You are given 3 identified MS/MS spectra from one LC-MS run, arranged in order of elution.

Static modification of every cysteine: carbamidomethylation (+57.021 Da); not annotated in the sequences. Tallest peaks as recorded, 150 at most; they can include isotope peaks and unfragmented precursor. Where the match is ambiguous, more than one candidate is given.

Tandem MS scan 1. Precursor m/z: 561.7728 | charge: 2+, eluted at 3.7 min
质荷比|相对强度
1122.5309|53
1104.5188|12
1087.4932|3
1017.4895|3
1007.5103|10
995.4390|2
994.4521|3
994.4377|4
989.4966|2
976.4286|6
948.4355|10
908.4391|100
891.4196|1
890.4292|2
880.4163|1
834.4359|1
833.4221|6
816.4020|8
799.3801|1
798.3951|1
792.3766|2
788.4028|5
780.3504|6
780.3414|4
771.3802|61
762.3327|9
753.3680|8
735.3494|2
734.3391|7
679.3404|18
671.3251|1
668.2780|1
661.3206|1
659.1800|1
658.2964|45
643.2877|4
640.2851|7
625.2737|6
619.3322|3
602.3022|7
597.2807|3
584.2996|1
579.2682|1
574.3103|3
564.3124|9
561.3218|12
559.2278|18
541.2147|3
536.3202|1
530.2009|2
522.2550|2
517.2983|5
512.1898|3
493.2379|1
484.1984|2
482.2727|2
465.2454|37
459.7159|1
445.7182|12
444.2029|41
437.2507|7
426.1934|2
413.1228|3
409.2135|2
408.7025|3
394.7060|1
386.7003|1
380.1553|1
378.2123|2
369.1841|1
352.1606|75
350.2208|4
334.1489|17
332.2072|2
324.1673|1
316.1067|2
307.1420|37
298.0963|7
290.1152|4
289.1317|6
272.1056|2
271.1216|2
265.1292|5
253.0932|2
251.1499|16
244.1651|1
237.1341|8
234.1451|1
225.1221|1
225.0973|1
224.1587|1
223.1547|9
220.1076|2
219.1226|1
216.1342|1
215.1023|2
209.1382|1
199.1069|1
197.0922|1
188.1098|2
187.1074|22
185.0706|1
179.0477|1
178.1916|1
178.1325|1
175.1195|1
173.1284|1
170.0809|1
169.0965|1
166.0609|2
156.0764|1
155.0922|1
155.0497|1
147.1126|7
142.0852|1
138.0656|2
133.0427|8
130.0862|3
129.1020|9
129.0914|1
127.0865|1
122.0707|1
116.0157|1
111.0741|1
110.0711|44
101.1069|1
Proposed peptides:
#1 DVHLVDHCK, probability 99%
Explained peaks:
101.1069  K immonium
110.0711  H immonium
111.0741  H immonium 13C
129.1020  y1-H2O
130.0862  y1-NH3
133.0427  C(cam) immonium
147.1126  y1
187.1074  a2
188.1098  a2 13C
197.0922  b2-H2O
209.1382  internal VH-CO
215.1023  b2
223.1547  internal HL-CO
224.1587  internal HL-CO 13C
225.0973  internal DH-CO
237.1341  internal VH
251.1499  internal HL
253.0932  internal DH
289.1317  y2-H2O
290.1152  y2-NH3
298.0963  internal HC
307.1420  y2
324.1673  a3
334.1489  b3-H2O
350.2208  internal VHL
352.1606  b3
408.7025  b7++
413.1228  internal DHC
426.1934  y3-H2O
437.2507  a4
444.2029  y3
445.7182  y7-H2O++
465.2454  b4
512.1898  internal VDHC
536.3202  a5
541.2147  y4-H2O
559.2278  y4
564.3124  b5
640.2851  y5-H2O
658.2964  y5
679.3404  b6
753.3680  y6-H2O
771.3802  y6
788.4028  a7
798.3951  b7-H2O
816.4020  b7
890.4292  y7-H2O
891.4196  y7-NH3
908.4391  y7
948.4355  a8
976.4286  b8
989.4966  y8-H2O
1007.5103  y8
1122.5309  parent

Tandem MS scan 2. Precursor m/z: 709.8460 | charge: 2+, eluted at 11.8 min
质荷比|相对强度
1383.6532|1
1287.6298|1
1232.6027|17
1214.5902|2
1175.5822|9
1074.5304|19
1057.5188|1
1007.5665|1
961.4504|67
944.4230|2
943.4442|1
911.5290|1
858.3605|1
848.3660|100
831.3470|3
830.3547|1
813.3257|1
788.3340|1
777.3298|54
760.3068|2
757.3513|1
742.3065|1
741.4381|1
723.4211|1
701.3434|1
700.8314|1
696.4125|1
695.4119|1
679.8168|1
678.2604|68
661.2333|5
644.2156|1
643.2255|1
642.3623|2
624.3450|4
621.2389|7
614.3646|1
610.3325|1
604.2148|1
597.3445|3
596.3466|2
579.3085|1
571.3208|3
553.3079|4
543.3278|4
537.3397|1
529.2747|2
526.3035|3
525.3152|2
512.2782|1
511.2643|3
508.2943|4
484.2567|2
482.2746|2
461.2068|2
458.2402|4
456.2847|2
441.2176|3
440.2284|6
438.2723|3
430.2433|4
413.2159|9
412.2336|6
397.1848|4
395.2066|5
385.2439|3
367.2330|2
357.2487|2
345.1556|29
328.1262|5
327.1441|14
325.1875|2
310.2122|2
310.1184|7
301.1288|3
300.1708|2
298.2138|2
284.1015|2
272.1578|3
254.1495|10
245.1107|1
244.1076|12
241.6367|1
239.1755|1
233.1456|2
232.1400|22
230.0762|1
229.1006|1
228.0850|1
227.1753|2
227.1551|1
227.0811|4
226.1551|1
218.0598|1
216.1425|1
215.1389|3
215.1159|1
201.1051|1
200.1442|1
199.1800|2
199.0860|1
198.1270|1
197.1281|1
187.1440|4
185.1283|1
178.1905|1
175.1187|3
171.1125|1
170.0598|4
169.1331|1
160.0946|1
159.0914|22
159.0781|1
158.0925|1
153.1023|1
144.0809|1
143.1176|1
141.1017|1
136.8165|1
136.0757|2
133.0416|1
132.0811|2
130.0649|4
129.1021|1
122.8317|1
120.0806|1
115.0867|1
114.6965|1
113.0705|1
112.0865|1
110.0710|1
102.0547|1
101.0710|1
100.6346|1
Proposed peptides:
#1 WGTLLAVGCNDGR, probability 99%
Explained peaks:
112.0865  R-NH3 immonium
133.0416  C(cam) immonium
143.1176  internal AV-CO
158.0925  y1-NH3
159.0914  W immonium
160.0946  W immonium 13C
171.1125  internal AV
175.1187  y1
185.1283  internal LA
187.1440  internal TL-CO
197.1281  internal TL-H2O
199.1800  internal LL-CO
215.1159  y2-NH3
215.1389  internal TL
216.1425  internal TL 13C
218.0598  internal GC
227.1753  internal LL
230.0762  internal ND
232.1400  y2
233.1456  y2 13C
244.1076  b2
245.1107  b2 13C
254.1495  internal GTL-H2O
272.1578  internal GTL
298.2138  internal LLA
327.1441  b3-H2O
345.1556  b3
385.2439  internal GTLL
430.2433  a4
440.2284  b4-H2O
458.2402  b4
461.2068  y4
543.3278  a5
553.3079  b5-H2O
571.3208  b5
604.2148  y5-NH3
614.3646  a6
621.2389  y5
624.3450  b6-H2O
642.3623  b6
661.2333  y6-NH3
678.2604  y6
723.4211  b7-H2O
760.3068  y7-NH3
777.3298  y7
830.3547  y8-H2O
831.3470  y8-NH3
848.3660  y8
943.4442  y9-H2O
944.4230  y9-NH3
961.4504  y9
1074.5304  y10
1175.5822  y11
1214.5902  y12-H2O
1232.6027  y12

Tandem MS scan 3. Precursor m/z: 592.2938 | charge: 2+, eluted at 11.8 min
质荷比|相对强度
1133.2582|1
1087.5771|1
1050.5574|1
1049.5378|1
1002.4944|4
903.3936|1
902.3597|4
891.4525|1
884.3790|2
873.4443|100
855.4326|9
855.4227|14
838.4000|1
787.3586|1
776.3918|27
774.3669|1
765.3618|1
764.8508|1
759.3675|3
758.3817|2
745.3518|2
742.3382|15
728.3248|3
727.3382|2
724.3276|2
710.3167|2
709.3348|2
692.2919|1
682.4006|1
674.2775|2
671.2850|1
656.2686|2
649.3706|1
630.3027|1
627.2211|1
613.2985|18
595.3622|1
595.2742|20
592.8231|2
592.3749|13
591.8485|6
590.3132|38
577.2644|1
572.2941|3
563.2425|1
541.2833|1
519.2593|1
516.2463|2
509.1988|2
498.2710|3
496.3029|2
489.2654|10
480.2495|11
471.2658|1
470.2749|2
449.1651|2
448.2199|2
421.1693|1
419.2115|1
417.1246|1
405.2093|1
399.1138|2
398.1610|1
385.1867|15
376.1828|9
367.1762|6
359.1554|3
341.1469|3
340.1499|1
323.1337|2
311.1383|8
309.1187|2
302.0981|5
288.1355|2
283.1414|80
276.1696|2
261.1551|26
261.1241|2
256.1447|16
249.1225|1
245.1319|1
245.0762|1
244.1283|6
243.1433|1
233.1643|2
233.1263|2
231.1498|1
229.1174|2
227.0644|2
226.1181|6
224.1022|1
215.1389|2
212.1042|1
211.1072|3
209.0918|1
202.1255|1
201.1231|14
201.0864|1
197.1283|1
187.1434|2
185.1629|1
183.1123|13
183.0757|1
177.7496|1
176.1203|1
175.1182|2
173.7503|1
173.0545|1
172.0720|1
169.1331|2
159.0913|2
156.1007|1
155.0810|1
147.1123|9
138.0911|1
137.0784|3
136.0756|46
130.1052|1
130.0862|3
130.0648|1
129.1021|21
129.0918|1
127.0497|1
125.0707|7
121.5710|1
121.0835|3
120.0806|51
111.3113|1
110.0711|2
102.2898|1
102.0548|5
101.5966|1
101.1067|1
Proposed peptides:
#1 FYPWTIDNK, probability 99%
Explained peaks:
101.1067  K immonium
120.0806  F immonium
121.0835  F immonium 13C
129.1021  y1-H2O
130.0862  y1-NH3
130.1052  y1-H2O 13C
136.0756  Y immonium
137.0784  Y immonium 13C
147.1123  y1
159.0913  W immonium
187.1434  internal TI-CO
197.1283  internal TI-H2O
201.1231  internal ID-CO
202.1255  internal ID-CO 13C
215.1389  internal TI
229.1174  internal ID
233.1263  internal YP-CO
243.1433  y2-H2O
244.1283  y2-NH3
245.1319  y2-NH3 13C
261.1241  internal YP
261.1551  y2
283.1414  a2
288.1355  internal WT
311.1383  b2
359.1554  y3-NH3
367.1762  internal PWT-H2O
376.1828  y3
385.1867  internal PWT
489.2654  y4
498.2710  internal PWTI
516.2463  internal WTID
590.3132  y5
613.2985  internal PWTID
727.3382  internal PWTIDN
758.3817  y6-H2O
759.3675  y6-NH3
776.3918  y6
855.4326  y7-H2O
873.4443  y7

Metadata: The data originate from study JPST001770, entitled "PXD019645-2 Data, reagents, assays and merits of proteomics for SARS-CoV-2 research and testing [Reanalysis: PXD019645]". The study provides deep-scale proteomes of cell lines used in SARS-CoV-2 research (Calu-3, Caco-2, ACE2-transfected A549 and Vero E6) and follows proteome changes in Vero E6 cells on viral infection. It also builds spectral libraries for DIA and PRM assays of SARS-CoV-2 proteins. Enzyme used for proteolysis: trypsin. MS used: Orbitrap Fusion Lumos.